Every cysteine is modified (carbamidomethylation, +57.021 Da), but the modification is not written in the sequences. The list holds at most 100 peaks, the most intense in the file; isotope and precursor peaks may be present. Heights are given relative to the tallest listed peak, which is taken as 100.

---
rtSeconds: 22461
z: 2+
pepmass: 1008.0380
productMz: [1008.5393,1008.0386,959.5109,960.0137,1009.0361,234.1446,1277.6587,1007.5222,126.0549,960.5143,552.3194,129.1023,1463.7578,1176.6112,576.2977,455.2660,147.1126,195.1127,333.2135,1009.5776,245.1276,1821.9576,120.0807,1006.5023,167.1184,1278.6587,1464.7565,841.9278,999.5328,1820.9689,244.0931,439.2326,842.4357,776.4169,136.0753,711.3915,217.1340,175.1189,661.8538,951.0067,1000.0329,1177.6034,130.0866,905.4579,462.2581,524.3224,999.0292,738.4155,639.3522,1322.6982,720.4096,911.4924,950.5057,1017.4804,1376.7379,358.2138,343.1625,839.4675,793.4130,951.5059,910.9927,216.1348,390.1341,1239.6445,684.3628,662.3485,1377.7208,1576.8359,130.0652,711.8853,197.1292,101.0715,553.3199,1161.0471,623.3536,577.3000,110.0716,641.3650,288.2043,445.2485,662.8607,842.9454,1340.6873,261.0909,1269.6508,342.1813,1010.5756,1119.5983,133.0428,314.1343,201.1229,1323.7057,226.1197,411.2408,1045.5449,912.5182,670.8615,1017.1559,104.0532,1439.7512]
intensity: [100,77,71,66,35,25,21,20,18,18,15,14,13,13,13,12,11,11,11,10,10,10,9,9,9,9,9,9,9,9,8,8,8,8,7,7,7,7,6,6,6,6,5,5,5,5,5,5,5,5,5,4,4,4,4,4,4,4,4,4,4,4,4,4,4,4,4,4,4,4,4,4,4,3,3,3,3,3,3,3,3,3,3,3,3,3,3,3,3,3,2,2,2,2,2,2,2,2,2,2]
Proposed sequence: PPPFLSVTGLTETVNEVSK 99%
Chemical formula: C91H147N21O30 | Error: -0.4 ppm | Protein: T-complex protein 11 homolog (TCP11, Q8WWU5) | Location: 39-57 | Taxon: Homo sapiens | Precursor neutral mass: 2014.061 Da
Peaks accounted for:
  1008.5393 p²⁺ 13C
  1008.0386 p²⁺
  959.5109 y18²⁺
  960.0137 y18²⁺ 13C
  1009.0361 p²⁺ 13C2
  234.1446 y2
  1277.6587 y12
  960.5143 y18²⁺ 13C2
  552.3194 b5
  129.1023 y1-H2O
  1463.7578 y14
  1176.6112 y11
  576.2977 y5
  455.2660 PPFL internal
  147.1126 y1
  195.1127 b2
  333.2135 y3
  245.1276 PF internal
  1821.9576 y17 13C
  120.0807 immonium F
  167.1184 a2
  1278.6587 y12 13C
  1464.7565 y14 13C
  999.5328 p-NH3²⁺
  1820.9689 y17
  244.0931 NE internal
  439.2326 b4
  776.4169 y7
  217.1340 PF-CO internal
  951.0067 y18-NH3²⁺
  1000.0329 p-NH3²⁺ 13C
  130.0866 y1-NH3
  905.4579 y8
  462.2581 y4
  524.3224 a5
  999.0292 p-H2O²⁺
  738.4155 b7
  639.3522 b6
  1322.6982 b13-H2O
  720.4096 b7-H2O
  911.4924 y17²⁺ 13C
  950.5057 y18-H2O²⁺
  1376.7379 y13
  358.2138 PFL internal
  343.1625 VNE internal
  839.4675 b8
  951.5059 y18-NH3²⁺ 13C
  910.9927 y17²⁺
  216.1348 y2-H2O
  1239.6445 b12
  1576.8359 y15
  553.3199 b5 13C
  577.3000 y5 13C
  641.3650 PPFLSV internal
  342.1813 PPF internal
  1119.5983 y10
  201.1229 LS internal
  1323.7057 b13-H2O 13C
  411.2408 a4

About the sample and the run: Organism of origin: Homo sapiens. Conditions of this sample: material: ejaculated spermatozoa. These are HCD spectra.